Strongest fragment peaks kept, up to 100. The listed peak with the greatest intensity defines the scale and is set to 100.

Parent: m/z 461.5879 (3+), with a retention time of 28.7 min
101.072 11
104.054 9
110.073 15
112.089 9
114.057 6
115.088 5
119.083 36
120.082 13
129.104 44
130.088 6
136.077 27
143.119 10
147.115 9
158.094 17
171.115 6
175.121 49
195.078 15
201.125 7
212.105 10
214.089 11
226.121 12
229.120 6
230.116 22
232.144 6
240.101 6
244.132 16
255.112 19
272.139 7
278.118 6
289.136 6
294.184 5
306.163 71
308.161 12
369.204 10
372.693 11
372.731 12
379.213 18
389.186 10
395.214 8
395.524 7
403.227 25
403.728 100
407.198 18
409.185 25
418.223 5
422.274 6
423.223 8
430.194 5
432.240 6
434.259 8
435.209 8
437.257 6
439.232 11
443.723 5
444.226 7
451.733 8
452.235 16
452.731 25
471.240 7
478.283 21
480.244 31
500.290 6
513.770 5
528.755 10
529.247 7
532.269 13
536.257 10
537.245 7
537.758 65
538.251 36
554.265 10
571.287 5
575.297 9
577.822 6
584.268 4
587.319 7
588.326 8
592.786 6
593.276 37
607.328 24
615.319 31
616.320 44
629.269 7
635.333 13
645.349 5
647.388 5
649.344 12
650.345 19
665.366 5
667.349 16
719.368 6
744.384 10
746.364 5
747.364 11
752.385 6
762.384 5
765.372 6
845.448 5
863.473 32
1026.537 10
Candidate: IDKYPTQDKFK, high
Chemical formula: C64H99N15O19; Precursor error: +12.8 ppm; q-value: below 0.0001; Protein's organism: Leuconostoc gasicomitatum; Neutral mass: 1381.742 Da
Peak labels: Q immonium at 101.072 | F immonium at 120.082 | y(1)-H2O at 129.104 | y(1)-NH3 at 130.088 | Y immonium at 136.077 | y(1) at 147.115 | a(2) at 201.125 | b(2) at 229.120 | y(2) at 294.184 | y(3) at 422.274 | y(7)²⁺ at 432.240 | y(8)²⁺ at 513.770 | y(9)²⁺ at 577.822 | y(10)²⁺ at 635.333 | y(5) at 665.366 | y(7)-H2O at 845.448 | y(7) at 863.473 | y(8) at 1026.537
Probable co-eluting peptide: DRLTEMR (2+, m/z 460.74): y(1) at 175.121 | b(2) at 272.139 | y(2) at 306.163 | y(3) at 435.209 | y(4) at 536.257 | b(5) at 615.319 | y(5) at 649.344

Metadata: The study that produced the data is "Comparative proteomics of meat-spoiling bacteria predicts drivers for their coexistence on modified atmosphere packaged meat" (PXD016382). The sample: material: bacterial cells; medium: meat simulation medium; time: exponential growth phase. The enzyme used for digestion was trypsin. The measurements used Q Exactive HF-X as the mass spectrometer and HCD for fragmentation.